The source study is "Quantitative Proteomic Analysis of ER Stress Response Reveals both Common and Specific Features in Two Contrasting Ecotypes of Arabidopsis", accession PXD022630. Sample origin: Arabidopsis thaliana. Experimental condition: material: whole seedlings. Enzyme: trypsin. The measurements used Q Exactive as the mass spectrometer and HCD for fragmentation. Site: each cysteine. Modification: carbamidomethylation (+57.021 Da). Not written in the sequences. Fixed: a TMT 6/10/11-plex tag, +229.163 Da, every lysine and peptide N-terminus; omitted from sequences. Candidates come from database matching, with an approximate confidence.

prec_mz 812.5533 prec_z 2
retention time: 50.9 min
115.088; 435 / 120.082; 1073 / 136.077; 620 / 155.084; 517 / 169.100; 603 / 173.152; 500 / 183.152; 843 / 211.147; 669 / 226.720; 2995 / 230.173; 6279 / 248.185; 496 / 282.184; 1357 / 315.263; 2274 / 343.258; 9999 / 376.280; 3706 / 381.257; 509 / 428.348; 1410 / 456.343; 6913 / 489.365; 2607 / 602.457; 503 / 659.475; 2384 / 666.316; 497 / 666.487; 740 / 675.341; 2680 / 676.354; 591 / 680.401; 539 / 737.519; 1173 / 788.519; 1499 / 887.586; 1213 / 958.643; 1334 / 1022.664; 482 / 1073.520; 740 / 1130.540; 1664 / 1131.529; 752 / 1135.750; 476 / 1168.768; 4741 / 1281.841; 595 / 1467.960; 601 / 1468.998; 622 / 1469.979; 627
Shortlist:
1. LIPIAVEGIIK, 0.99
Modified residues: only the fixed ones; Molecular formula: C72[13C]8H140N14[15N]2O18; Theoretical neutral mass: 1623.0741 Da; Error: +11.1 ppm; Backbone bonds with an ion: 9 of 10; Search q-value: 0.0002
Interpreted peaks:
376.280: y1
489.365: y2
602.457: y3
659.475: y4
788.519: y5
887.586: y6
958.643: y7
1168.768: y9
1281.841: y10
343.258: b1
456.343: b2
666.487: b4
737.519: b5
1022.664: b8
1135.750: b9
315.263: a1
428.348: a2
183.152: internal IP-CO
211.147: internal IP
282.184: internal PIA
381.257: internal PIAV
230.173: intact tag